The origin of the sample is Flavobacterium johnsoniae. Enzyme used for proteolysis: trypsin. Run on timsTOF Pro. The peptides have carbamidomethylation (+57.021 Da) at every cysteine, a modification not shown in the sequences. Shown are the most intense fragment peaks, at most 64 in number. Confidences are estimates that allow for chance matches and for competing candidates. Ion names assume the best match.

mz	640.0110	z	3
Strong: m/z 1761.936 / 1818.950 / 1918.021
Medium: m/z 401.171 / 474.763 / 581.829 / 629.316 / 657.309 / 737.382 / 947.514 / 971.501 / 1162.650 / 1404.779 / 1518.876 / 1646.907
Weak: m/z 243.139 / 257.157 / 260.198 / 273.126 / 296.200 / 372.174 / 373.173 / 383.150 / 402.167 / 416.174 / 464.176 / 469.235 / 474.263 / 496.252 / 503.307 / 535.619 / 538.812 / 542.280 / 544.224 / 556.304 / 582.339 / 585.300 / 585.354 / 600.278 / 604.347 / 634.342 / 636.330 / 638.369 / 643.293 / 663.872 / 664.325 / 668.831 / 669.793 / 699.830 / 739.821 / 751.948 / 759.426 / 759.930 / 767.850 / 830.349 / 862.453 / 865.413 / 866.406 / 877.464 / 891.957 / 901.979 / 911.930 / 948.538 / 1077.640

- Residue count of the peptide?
  Residue count: 17.

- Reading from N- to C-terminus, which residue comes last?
  K, that is, lysine.

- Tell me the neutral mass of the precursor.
  1917.011 Da, found by subtracting 1.00728 from the m/z and multiplying the difference by 3.

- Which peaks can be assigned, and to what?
  1818.950 y16+
1918.021 prec+
1761.936 y15+
1404.779 y12+
947.514 y8+
1646.907 y14+
737.382 y6+
581.829 y10++
1162.650 y10+
401.171 b4+
971.501 b9+
643.293 b6+
373.173 a4+
383.150 b4-H2O+
759.930 y13++ iso1
638.369 y11++
474.263 y8++
372.174 EIE internal
636.330 y5+
634.342 prec-NH3+++
759.426 y13++
260.198 y2+
877.464 b16-H2O++

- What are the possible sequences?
  VGDEIEISKPLTDNFIK
Reliability: 0.99

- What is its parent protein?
  DUF6298 domain-containing protein (Fjoh_4090, A5FCG5), residues 208 to 224.

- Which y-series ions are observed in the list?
  y2, y5, y6, y8, y10, y11, y12, y13, y14, y15 and y16.

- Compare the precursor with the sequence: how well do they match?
  Against the calculated m/z of 640.0104, the error is +0.9 ppm.